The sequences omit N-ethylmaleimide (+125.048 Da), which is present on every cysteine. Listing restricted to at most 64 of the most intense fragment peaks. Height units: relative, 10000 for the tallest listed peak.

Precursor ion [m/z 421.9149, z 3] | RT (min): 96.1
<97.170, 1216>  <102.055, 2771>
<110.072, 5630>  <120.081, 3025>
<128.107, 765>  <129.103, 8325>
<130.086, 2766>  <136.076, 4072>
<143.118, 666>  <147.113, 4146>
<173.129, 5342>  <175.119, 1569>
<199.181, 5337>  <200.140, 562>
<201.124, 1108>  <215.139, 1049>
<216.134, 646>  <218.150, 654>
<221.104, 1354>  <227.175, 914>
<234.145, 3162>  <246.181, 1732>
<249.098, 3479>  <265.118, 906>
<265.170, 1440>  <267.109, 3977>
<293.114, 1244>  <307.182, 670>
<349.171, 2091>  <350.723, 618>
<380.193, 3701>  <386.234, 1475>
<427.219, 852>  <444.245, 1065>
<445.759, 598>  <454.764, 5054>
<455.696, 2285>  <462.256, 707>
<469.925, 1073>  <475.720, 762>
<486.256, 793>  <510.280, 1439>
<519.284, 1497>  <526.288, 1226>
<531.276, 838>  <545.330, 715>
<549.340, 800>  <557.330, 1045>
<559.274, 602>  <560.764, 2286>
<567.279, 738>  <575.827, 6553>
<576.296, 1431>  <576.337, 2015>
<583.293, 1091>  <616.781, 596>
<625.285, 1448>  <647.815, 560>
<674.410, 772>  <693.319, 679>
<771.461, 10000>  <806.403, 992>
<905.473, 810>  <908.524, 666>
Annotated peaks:
m/z 147.113: y1
m/z 246.181: y2
m/z 173.129: y3++
m/z 674.410: y6
m/z 771.461: y7
m/z 386.234: y7++
m/z 908.524: y8
m/z 454.764: y8++
m/z 519.284: y9++
m/z 575.827: y10++
m/z 227.175: b2
m/z 806.403: b7
m/z 129.103: y1-H2O
m/z 130.086: y1-NH3
m/z 445.759: y8-H2O++
m/z 510.280: y9-H2O++
m/z 199.181: a2
m/z 249.098: EH-H2O internal
m/z 267.109: EH internal
m/z 380.193: IEH internal
m/z 427.219: PTDL internal
m/z 526.288: PTDLV internal
m/z 102.055: imm(E)
m/z 110.072: imm(H)
Top hit: IIEHPTDLVVK, 0.99
Elemental formula: C58H98N14O17
Theoretical neutral mass: 1262.7234 Da
Likely co-fragmented peptide: SLKDLENLDSK (3+, m/z 421.23): b2 201.124, y2 234.145, y3 349.171, b4 444.245, y4 462.256, b5 557.330, y5 576.296

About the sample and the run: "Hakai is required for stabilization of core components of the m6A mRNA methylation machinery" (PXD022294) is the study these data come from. Species: Drosophila melanogaster. Conditions of this sample: strain: S2R+; material: cells; genotype: control knockdown (lacZ dsRNA). enzyme=trypsin. Peptides were fragmented with HCD and the spectra were recorded on Q Exactive Plus.